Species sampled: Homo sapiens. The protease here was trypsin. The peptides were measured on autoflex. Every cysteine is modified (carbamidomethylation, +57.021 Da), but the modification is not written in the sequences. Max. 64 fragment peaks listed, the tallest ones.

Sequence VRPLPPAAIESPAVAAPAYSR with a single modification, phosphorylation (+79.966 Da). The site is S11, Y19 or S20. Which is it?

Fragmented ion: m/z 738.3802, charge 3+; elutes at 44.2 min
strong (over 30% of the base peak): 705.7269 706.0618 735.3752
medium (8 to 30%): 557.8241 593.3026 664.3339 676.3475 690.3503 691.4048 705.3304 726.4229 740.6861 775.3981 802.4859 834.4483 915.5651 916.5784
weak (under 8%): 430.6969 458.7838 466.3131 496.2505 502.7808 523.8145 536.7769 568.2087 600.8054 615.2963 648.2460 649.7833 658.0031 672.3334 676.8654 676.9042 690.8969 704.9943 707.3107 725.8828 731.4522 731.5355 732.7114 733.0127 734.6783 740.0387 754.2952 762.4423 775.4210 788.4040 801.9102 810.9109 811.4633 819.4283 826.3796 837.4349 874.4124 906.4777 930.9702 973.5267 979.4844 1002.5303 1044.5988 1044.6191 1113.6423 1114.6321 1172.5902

The residue carrying it is S11: VRPLPPAAIES[+79.9663]PAVAAPAYSR. Putting the modification on S11 matches y5 at 593.3026, y6 at 664.3339 and y7 at 735.3752; putting it on Y19 does not. Evidence: y5 at 593.3026, y6 at 664.3339 and y7 at 735.3752. Fits S11. Does not fit S20.

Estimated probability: 0.99
Fragment assignments: 496.2505 (y4) | 593.3026 (y5) | 664.3339 (y6) | 735.3752 (y7) | 834.4483 (y8) | 1002.5303 (y10) | 649.7833 (y12^2) | 874.4124 (y17^2) | 930.9702 (y18^2) | 979.4844 (y19^2) | 466.3131 (b4) | 731.4522 (b7) | 802.4859 (b8) | 915.5651 (b9) | 1044.6191 (b10) | 690.3503 (b13^2) | 775.4210 (b15^2) | 810.9109 (b16^2) | 600.8054 (y12-H3PO4^2) | 1113.6423 (b11-H3PO4) | 690.8969 (b14-H3PO4^2) | 726.4229 (b15-H3PO4^2) | 801.9102 (b16-H2O^2) | 705.7269 (parent-H3PO4^3) | 732.7114 (parent-NH3^3) | 691.4048 (b14-H3PO4^2 isotope) | 706.0618 (parent-H3PO4^3 isotope)